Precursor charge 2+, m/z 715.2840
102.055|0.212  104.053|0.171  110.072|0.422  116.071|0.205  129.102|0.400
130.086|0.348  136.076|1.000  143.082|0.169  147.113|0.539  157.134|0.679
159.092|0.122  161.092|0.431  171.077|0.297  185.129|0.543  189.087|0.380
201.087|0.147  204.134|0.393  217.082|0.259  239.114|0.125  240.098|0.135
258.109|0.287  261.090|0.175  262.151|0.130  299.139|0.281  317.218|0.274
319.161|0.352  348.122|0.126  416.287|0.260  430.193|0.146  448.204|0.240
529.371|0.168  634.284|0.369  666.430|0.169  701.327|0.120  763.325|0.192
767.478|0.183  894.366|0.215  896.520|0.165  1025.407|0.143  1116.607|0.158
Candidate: TSSEMMEWEDGK (99%)
PTMs: none
Elemental formula: C58H88N14O24S2
Matched intensity: 52%
Backbone bonds with an ion: 9 of 11
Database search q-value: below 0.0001
Protein: Large ribosomal subunit protein bL31B (rpmE2, P66195)
Residues: 30-41
Protein's organism: Staphylococcus aureus
Observed mass: 1428.553 Da
Residues the ladder does not order: T1-S2, S3-E4
Assignments:
  147.113 y(1)
  204.134 y(2)
  319.161 y(3)
  448.204 y(4)
  634.284 y(5)
  763.325 y(6)
  894.366 y(7)
  1025.407 y(8)
  189.087 b(2)
  129.102 y(1)-H2O
  130.086 y(1)-NH3
  430.193 y(4)-H2O
  171.077 b(2)-H2O
  258.109 b(3)-H2O
  161.092 a(2)
  217.082 SE internal
  261.090 EM internal
  348.122 SEM internal
  102.055 Imm-E
  104.053 Imm-M
  159.092 Imm-W
Probably mixed in: LAEGYETHLVGIK (2+), giving b(2) 185.129, y(3) 317.218, y(4) 416.287, y(5) 529.371, y(6) 666.430, y(7) 767.478, y(8) 896.520, y(10) 1116.607

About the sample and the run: In terms of species, the sample is from Staphylococcus aureus. Cells were lysed with lysostaphin and deoxycholate, reduced with TCEP, alkylated with chloroacetamide, precipitated with chloroform-methanol, digested with trypsin and desalted on C18. Analysis was by nanoLC reversed-phase C18 on a Q Exactive HF-X with nano-ESI. Sample conditions: strain: SA191REV (sequence type 239); material: cells; medium: LB. The protease used was trypsin.